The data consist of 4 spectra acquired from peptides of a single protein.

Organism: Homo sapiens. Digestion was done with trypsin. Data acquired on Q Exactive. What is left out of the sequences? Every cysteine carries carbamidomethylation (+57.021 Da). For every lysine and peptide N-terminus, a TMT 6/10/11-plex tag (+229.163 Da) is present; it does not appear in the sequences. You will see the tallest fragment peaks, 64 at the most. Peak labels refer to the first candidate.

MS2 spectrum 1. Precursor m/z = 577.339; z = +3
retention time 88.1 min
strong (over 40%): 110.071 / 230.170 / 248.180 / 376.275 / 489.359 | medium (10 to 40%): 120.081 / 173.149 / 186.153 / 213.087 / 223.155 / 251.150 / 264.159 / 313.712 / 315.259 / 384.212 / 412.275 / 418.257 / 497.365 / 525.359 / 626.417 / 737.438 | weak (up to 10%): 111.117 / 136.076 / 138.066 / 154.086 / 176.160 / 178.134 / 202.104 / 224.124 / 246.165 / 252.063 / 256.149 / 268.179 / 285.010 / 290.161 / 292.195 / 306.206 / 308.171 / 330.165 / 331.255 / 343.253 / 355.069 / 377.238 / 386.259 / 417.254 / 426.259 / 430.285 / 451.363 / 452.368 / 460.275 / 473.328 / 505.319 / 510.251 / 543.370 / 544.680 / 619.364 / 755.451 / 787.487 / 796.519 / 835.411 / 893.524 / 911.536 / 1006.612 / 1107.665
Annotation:
intact tag: 230.17
immonium H: 110.07
y_1: 376.28
y_2: 489.36
b_3-H3PO4: 525.36
b_2-H3PO4: 412.28
y_3++: 313.71
y_3: 626.42
b_5-H3PO4: 737.44
int(LH-CO): 223.16
int(LH): 251.15
int(PD): 213.09
a_1: 315.26
b_1: 343.25
b_7-H3PO4: 893.52
b_5: 835.41
y_8: 1107.67
y_5: 796.52
b_8-H3PO4: 1006.61
int(GLH): 308.17
b_2: 510.25
p-H3PO4+++: 544.68
Peptide: IS[Phospho]IPDVGLHLK (99%)

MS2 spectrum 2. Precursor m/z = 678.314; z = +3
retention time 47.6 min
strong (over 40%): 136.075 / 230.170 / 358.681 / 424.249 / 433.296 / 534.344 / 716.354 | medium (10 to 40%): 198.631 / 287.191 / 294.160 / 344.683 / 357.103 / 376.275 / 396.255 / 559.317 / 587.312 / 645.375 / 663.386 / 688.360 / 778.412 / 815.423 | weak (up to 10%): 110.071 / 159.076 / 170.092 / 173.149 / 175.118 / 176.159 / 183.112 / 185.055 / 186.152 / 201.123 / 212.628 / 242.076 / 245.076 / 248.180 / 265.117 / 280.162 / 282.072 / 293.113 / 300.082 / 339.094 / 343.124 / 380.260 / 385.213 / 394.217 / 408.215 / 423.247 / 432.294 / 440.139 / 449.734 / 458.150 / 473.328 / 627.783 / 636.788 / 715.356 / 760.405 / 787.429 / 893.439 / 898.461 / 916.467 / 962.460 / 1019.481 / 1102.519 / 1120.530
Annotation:
b_2: 424.25
immonium Y: 136.08
b_4: 716.35
b_4++: 358.68
y_2: 433.30
y_3: 534.34
intact tag: 230.17
b_3: 587.31
a_2: 396.26
b_3++: 294.16
y_1: 376.28
y_4: 663.39
b_5: 815.42
a_4: 688.36
b_1: 287.19
a_3: 559.32
y_4-H2O: 645.38
y_5: 778.41
y_8-H3PO4: 1019.48
a_5: 787.43
b_2++: 212.63
b_5++: 408.22
immonium H: 110.07
b_6-H2O++: 449.73
y_9-H3PO4: 1120.53
b_6: 916.47
int(YE): 293.11
b_6-H2O: 898.46
int(VT): 201.12
y_6: 893.44
b_10-H3PO4++: 636.79
y_7-H3PO4: 962.46
int(VT-H2O): 183.11
int(DE): 245.08
int(TG): 159.08
int(YE-CO): 265.12
y_5-H2O: 760.41
Peptide: GHYEVTGS[Phospho]DDETGK (85%) or GHYEVT[Phospho]GSDDETGK (10%)

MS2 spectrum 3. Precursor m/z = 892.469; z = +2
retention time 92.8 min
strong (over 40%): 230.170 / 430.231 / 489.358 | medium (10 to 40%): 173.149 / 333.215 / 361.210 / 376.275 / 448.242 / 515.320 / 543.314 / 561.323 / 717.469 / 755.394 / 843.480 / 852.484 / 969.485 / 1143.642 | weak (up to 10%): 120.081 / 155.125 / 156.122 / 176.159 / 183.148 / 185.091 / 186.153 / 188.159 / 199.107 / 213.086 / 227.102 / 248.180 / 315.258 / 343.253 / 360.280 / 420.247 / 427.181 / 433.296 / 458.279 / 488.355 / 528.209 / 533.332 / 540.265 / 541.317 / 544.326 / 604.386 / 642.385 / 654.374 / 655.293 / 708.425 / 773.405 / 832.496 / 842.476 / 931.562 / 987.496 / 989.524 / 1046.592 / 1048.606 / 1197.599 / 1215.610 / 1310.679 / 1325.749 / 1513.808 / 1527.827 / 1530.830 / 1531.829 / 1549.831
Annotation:
intact tag: 230.17
b_2-H3PO4: 430.23
y_2: 489.36
b_3-H3PO4: 543.31
y_1: 376.28
b_1: 361.21
y_4: 717.47
y_8: 1143.64
a_1: 333.22
p-H3PO4++: 843.48
b_5-H3PO4: 755.39
b_7-H3PO4: 969.49
y_3: 604.39
y_6: 931.56
int(PDVD): 427.18
b_9-H3PO4: 1197.60
int(PD): 213.09
y_5: 832.50
int(PDVDLD): 655.29
y_10-H3PO4: 1325.75
int(PD-CO): 185.09
b_2: 528.21
int(PDVDL): 540.27
b_10-H3PO4: 1310.68
y_7: 1046.59
Peptide: MS[Phospho]LPDVDLDLK (99%)

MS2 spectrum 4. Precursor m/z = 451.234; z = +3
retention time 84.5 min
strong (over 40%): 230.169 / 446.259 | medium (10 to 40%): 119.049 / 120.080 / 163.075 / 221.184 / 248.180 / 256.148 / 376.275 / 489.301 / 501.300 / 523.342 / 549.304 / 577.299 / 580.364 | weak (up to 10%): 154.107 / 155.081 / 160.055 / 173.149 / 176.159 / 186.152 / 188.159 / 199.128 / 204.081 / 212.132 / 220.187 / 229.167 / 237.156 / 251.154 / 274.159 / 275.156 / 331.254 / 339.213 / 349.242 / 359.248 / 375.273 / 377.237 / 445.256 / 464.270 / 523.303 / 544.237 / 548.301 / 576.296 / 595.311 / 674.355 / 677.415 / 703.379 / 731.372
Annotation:
intact tag: 230.17
b_2-H3PO4: 446.26
y_1: 376.28
y_3: 580.36
immonium F: 120.08
b_3-H3PO4: 577.30
y_2: 523.34
b_1: 377.24
a_1: 349.24
int(PG): 155.08
y_4: 677.42
b_5-H3PO4: 731.37
b_2: 544.24
b_4-H3PO4: 674.36
y_4++: 339.21
y_1-NH3: 359.25
Peptide: FS[Phospho]MPGFK (99%)

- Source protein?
  Neuroblast differentiation-associated protein AHNAK (AHNAK, Q09666).